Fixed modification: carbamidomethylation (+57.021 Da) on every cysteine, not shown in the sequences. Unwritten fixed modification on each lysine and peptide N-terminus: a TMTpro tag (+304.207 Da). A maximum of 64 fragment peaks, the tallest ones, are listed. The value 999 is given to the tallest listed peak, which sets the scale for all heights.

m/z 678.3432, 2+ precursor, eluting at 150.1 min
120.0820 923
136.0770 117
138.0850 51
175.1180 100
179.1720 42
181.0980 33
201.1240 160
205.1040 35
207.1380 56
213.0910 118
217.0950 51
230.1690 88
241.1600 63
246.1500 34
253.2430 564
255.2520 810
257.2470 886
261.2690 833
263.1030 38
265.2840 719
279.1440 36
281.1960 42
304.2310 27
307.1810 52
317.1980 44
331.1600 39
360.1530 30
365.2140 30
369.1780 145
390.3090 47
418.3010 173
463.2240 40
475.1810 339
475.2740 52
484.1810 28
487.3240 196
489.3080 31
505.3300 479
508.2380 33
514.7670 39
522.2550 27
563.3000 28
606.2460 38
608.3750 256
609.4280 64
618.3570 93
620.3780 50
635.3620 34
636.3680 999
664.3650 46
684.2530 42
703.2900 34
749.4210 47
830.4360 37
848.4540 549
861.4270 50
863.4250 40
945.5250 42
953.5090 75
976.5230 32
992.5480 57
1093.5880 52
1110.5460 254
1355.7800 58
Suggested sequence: ISMPDFDLN
Certainty: 95%
Competing matches: none found
Modifications: only the fixed ones; Calculated mass: 1354.6763 Da; Error: -3.3 ppm; Explained intensity: 42%; Bonds covered: 5 of 8; Peptide ends: one end was not made by the enzyme
Fragment matches: 120.0820 is imm. F | 360.1530 is int. PDF | 390.3090 is a1 | 418.3010 is b1 | 475.1810 is int. PDFD | 487.3240 is b2-H2O | 505.3300 is b2 | 508.2380 is y4 | 606.2460 is y5-NH3 | 608.3750 is a3 | 618.3570 is b3-H2O | 636.3680 is b3 | 703.2900 is y6-NH3 | 830.4360 is b5-H2O | 848.4540 is b5 | 1110.5460 is b7

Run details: Species of origin: Cricetulus griseus. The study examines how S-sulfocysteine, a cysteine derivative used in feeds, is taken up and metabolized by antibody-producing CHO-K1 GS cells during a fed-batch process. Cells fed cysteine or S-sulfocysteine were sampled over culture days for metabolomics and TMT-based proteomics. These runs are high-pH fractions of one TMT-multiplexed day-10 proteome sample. Digestion of the proteins employed trypsin. The experiment used timsTOF Pro as its mass spectrometer.